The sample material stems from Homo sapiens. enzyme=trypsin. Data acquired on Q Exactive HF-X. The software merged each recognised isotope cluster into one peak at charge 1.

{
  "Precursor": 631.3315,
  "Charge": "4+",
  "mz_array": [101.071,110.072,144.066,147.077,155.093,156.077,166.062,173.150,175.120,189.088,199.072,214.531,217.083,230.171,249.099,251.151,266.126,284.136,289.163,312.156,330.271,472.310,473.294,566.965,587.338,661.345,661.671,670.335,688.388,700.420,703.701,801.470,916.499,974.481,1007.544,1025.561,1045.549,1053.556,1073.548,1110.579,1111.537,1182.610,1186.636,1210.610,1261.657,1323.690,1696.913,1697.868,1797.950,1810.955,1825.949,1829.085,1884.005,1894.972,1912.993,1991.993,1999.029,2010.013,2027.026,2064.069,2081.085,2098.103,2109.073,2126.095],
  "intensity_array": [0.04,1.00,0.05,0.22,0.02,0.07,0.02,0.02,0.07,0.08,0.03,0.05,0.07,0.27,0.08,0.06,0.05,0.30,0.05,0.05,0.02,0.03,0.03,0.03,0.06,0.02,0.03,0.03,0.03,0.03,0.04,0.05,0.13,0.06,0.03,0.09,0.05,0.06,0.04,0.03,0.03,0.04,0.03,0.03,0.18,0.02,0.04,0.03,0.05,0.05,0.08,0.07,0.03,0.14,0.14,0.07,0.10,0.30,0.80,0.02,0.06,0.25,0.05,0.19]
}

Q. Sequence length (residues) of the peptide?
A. Number of residues: 18.

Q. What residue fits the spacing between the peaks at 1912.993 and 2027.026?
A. Gap 114.033: asparagine (N), residue mass 114.043.

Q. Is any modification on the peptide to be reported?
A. Yes, modified as follows: a TMT 6/10/11-plex tag on K5 and a TMT 6/10/11-plex tag on K11.

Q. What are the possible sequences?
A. DTLNK[+229.1629]DHGNDK[+229.1629]ESNVLHQ
Confidence in the match: secure

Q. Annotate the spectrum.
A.
101.07: imm. Q
110.07: imm. H
147.08: y1
189.09: a2
199.07: b2-18
217.08: b2
230.17: tag ion
251.15: int(LH)
266.13: y2-18
284.14: y2
312.16: b3-18
472.31: int(NK[+229.1629])
473.29: int(K[+229.1629]D)
587.34: int(NK[+229.1629]D)
670.34: b10^2
688.39: int(K[+229.1629]ESN)
700.42: int(LNK[+229.1629]D)
801.47: b5
916.50: b6
1025.56: a7
1053.56: b7
1110.58: b8
1261.66: precursor^2
1696.91: b11
1797.95: a12
1825.95: b12
1894.97: b13-18
1912.99: b13
1999.03: a14
2010.01: b14-17
2027.03: b14
2098.10: a15
2109.07: b15-17
2126.10: b15